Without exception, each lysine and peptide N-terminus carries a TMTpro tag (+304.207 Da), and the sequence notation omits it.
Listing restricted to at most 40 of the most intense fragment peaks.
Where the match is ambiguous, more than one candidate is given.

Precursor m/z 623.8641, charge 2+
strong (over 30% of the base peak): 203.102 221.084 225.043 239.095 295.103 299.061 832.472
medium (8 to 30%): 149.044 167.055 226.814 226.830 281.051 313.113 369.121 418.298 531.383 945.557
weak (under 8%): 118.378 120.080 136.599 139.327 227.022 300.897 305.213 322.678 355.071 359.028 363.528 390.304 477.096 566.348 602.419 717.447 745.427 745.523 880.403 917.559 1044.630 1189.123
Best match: LLADDIVPS
ID confidence: very strong
Not ruled out: none close
PTMs: only the fixed ones
Chemical formula: C50[13C]7H96N10[15N]2O18
Calculated monoisotopic mass: 1245.7141 Da
Bond coverage: 7 of 8
Measured neutral mass: 1245.714 Da
What each peak is: 203.102 = y2 | 305.213 = whole tag | 390.304 = a1 | 418.298 = b1 | 531.383 = b2 | 602.419 = b3 | 717.447 = b4 | 832.472 = b5 | 917.559 = a6 | 945.557 = b6 | 1044.630 = b7

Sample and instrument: Proteins were digested with trypsin. Analysis was carried out on Orbitrap Fusion Lumos.